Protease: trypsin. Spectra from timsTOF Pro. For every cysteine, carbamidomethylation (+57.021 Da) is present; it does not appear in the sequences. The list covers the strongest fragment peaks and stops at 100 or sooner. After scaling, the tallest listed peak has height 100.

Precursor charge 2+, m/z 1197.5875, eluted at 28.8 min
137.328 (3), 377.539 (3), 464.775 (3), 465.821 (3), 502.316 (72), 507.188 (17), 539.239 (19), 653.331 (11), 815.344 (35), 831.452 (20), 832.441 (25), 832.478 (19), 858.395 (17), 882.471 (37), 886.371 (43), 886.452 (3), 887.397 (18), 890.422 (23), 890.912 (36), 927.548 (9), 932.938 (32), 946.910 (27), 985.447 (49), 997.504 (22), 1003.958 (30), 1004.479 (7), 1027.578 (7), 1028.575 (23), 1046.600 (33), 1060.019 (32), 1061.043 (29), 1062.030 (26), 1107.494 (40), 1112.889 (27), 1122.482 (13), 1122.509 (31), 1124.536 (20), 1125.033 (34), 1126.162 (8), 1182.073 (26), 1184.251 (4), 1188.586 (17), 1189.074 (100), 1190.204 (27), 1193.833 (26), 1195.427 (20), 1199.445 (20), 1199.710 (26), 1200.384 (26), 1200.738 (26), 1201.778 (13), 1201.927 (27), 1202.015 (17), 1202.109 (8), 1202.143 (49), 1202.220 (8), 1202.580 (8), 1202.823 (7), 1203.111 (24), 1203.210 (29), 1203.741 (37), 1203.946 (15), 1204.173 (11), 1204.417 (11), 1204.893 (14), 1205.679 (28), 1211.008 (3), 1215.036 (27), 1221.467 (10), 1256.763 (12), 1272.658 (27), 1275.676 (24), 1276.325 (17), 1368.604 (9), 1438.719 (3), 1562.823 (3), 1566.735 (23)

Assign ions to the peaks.
502.316 -> y4 | 831.452 -> y7 +TNN | 1027.578 -> y9 +PV | 1272.658 -> y12 +SGT | 1061.043 -> y19(2+) | 539.239 -> b4 | 815.344 -> b6 +FE | 886.371 -> b7 +A | 985.447 -> b8 +V | 1122.509 -> b9 +H | 1060.019 -> b19(2+) | 1124.536 -> b20(2+) +E | 1562.823 -> y15-NH3 | 1188.586 -> p-H2O(2+) | 1189.074 -> p-NH3(2+) | 1125.033 -> b20(2+)+i

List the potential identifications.
LCQHFEAVHSGTPVTNNLLEK (0.99)

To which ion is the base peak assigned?
m/z: 1189.074 | Ion: p-NH3(2+) | Description: the whole peptide after loss of ammonia